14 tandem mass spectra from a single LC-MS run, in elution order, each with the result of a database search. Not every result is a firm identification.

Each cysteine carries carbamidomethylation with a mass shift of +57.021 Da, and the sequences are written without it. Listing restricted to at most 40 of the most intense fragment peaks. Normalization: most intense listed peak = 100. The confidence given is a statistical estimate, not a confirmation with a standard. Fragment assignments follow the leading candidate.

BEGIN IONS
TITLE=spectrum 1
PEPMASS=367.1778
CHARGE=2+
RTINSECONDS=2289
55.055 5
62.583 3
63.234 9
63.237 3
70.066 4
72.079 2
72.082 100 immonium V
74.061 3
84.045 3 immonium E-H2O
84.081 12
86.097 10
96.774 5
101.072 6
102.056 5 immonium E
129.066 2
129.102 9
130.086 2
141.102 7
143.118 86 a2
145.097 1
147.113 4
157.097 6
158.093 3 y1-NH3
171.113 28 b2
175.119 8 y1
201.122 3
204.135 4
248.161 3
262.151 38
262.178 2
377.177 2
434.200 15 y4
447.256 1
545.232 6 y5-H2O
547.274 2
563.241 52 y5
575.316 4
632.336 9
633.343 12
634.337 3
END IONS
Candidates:
#1 VAESGDR	30%

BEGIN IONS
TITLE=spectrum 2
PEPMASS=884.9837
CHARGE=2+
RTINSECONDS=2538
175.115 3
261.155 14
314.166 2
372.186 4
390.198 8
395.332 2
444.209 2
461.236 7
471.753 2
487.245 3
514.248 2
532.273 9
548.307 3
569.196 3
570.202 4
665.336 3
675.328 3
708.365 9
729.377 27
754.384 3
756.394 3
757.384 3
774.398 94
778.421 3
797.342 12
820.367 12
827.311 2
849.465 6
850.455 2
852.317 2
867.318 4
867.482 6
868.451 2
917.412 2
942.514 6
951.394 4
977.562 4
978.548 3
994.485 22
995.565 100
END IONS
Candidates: unknown

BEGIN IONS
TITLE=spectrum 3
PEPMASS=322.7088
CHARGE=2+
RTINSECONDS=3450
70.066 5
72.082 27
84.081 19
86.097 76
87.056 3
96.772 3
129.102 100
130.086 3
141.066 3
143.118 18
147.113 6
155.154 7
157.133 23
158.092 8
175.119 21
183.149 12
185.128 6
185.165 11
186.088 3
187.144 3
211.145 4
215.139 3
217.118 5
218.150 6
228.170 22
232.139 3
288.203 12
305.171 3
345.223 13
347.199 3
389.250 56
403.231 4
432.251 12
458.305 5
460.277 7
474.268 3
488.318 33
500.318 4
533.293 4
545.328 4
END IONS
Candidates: no confident match

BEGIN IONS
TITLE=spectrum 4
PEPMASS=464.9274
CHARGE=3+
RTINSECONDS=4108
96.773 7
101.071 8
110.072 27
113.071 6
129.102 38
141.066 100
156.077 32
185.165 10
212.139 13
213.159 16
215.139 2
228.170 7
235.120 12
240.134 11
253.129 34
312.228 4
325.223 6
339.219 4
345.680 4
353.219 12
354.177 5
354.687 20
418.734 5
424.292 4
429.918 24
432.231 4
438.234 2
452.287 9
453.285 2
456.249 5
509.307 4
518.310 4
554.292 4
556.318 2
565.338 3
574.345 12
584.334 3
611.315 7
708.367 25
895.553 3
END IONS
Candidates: not identified

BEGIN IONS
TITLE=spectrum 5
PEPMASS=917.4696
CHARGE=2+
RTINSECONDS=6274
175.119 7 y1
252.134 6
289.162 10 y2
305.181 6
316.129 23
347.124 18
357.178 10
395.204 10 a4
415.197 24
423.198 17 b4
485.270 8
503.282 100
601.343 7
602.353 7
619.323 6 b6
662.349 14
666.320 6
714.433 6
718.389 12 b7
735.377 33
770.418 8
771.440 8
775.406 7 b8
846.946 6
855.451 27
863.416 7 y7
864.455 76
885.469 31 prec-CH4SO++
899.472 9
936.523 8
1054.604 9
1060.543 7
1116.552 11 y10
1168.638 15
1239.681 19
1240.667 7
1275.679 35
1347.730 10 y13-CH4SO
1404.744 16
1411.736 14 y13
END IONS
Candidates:
#1 LGDHPVVGPVGM[Oxidation]QELNR	90%

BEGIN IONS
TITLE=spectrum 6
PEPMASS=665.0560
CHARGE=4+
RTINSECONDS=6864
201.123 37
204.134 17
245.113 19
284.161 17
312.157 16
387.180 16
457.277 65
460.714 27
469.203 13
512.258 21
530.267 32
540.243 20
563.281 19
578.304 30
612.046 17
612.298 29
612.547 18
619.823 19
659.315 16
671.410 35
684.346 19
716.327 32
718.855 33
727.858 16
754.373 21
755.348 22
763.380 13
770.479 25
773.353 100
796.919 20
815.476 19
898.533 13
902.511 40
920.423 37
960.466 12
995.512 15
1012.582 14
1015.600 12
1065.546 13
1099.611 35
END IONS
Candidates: none found

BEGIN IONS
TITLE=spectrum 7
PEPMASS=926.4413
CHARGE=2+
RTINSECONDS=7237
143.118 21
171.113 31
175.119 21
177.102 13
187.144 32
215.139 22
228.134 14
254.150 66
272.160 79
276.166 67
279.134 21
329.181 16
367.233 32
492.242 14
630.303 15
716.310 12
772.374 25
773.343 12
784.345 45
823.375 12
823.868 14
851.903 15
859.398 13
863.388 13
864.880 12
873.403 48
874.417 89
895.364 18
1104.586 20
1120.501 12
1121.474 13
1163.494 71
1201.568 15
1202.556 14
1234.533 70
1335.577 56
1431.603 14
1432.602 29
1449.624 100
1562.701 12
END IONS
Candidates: not identified

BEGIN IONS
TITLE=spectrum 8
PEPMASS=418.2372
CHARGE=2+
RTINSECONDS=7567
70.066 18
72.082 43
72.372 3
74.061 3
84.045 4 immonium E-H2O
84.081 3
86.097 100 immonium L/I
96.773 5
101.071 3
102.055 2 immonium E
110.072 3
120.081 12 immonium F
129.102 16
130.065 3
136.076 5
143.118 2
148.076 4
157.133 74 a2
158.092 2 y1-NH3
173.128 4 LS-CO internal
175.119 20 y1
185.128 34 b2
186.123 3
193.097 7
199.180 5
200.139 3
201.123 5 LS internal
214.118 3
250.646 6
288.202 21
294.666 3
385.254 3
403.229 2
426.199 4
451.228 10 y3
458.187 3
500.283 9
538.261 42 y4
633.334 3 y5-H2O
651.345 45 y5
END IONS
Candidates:
#1 ALLSFER	70%

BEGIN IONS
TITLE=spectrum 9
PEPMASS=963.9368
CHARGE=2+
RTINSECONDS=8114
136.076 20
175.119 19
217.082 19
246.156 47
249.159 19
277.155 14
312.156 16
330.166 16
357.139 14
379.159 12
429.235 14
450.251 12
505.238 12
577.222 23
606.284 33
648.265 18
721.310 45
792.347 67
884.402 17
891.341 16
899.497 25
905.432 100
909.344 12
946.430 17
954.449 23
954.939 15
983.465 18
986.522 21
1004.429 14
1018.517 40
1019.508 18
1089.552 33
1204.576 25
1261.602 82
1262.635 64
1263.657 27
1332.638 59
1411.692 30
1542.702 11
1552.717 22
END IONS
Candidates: unknown

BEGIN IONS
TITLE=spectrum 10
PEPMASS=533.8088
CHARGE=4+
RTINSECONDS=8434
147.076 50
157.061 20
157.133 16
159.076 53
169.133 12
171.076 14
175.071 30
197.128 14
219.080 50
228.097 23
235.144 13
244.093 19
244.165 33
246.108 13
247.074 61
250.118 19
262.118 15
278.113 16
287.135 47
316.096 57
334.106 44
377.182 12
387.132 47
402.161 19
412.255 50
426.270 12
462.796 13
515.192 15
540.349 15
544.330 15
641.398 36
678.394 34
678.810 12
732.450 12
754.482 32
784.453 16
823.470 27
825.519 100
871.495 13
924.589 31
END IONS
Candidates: unidentified

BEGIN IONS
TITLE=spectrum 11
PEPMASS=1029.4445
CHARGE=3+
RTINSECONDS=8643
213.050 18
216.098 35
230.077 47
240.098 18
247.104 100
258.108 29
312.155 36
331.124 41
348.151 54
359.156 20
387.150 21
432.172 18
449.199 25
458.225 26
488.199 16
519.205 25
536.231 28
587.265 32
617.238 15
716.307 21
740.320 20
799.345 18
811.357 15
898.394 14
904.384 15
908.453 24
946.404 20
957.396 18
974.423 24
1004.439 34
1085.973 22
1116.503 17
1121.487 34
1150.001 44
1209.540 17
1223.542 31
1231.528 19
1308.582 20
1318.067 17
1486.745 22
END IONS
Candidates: none found

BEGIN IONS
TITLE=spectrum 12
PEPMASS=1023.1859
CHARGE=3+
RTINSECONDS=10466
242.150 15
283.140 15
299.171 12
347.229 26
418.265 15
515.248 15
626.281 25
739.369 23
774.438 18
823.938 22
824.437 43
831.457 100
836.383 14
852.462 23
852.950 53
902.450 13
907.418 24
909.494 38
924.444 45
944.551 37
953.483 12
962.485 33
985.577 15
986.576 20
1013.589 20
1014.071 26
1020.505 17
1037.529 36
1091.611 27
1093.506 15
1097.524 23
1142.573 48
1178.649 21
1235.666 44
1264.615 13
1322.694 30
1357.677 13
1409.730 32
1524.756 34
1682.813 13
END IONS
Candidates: not identified

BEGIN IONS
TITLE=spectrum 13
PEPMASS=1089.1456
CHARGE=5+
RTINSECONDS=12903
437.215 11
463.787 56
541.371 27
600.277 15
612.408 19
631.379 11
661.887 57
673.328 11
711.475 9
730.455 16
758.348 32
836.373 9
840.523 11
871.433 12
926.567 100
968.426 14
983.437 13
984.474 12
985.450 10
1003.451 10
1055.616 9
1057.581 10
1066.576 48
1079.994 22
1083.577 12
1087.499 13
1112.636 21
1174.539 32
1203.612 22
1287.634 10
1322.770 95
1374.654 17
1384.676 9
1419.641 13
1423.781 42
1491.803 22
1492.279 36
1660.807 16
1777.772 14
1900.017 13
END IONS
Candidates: not identified

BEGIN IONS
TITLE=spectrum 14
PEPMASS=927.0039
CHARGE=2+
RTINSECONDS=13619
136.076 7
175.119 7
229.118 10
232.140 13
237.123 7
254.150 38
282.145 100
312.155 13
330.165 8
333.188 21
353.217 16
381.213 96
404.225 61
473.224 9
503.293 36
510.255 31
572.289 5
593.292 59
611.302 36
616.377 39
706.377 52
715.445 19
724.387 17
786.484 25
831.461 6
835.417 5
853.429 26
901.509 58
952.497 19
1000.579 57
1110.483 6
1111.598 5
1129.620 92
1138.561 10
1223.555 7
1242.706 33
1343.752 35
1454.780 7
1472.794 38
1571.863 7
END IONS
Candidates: unidentified

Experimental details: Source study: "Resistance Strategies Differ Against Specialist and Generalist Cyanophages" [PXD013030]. Recorded for this sample: organism: Synechococcus; treatment: cyanophage infection. The peptides result from digestion with trypsin. Fragmentation: HCD; instrument: Q Exactive.